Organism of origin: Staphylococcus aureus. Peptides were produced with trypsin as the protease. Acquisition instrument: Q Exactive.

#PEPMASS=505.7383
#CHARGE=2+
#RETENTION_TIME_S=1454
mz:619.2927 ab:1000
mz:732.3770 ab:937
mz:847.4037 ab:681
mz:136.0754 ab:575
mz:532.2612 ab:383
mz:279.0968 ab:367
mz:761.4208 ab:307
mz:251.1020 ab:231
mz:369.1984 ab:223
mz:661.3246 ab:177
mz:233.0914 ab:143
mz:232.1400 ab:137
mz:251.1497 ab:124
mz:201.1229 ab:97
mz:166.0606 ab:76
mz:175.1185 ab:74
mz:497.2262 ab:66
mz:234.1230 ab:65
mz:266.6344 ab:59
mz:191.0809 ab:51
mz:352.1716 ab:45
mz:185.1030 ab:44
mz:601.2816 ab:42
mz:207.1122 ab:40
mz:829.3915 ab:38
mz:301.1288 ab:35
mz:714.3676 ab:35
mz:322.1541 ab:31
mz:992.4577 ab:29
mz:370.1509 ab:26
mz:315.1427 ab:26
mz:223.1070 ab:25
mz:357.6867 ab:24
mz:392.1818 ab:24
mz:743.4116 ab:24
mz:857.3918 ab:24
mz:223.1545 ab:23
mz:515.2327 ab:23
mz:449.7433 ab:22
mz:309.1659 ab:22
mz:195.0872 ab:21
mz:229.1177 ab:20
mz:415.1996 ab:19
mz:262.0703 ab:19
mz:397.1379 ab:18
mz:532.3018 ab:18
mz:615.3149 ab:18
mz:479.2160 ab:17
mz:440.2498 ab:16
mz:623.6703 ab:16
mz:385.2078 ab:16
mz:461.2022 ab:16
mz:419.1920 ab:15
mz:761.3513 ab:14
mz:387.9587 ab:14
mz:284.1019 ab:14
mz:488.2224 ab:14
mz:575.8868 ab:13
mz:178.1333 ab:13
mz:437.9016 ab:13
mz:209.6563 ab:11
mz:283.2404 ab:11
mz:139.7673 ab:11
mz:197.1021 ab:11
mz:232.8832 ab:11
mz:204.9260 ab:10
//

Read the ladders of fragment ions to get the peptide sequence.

Precursor (2+) at m/z 505.7383: neutral mass 1009.462 Da.

The y-ion series, read from the C-terminus, with a start of 19.018 (water plus a proton):
y1 175.1185: +156.1007 = R
y2 232.1400: +57.0215 = G
y3 369.1984: +137.0584 = H
y4 532.2612: +163.0628 = Y
y5 619.2927: +87.0315 = S
y6 732.3770: +113.0843 = L/I
y7 847.4037: +115.0267 = D
Mass difference, last y ion to MH+: 163.07 = Y

b series, N-terminal residue first, counted from a proton (1.007):
b2 279.0968: +278.0895 = possibly D + Y, or F + M, or M + M(+15.99)
b3 392.1818: +113.0850 = L/I
b4 479.2160: +87.0342 = S

YDLSYHGR matches; calculated mass 1009.462 Da. These steps cannot tell L from I.

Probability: 99%
Peak labels: 136.0754 (imm. Y); 175.1185 (y(1)); 195.0872 (HG internal); 201.1229 (LS internal); 229.1177 (DL internal); 232.1400 (y(2)); 251.1020 (a(2)); 266.6344 (y(4)++); 279.0968 (b(2)); 301.1288 (YH internal); 352.1716 (y(3)-NH3); 357.6867 (y(6)-H2O++); 369.1984 (y(3)); 392.1818 (b(3)); 415.1996 (y(7)-H2O++); 461.2022 (b(4)-H2O); 479.2160 (b(4)); 497.2262 (parent-NH3++); 515.2327 (y(4)-NH3); 532.2612 (y(4)); 601.2816 (y(5)-H2O); 619.2927 (y(5)); 714.3676 (y(6)-H2O); 732.3770 (y(6)); 829.3915 (y(7)-H2O); 847.4037 (y(7))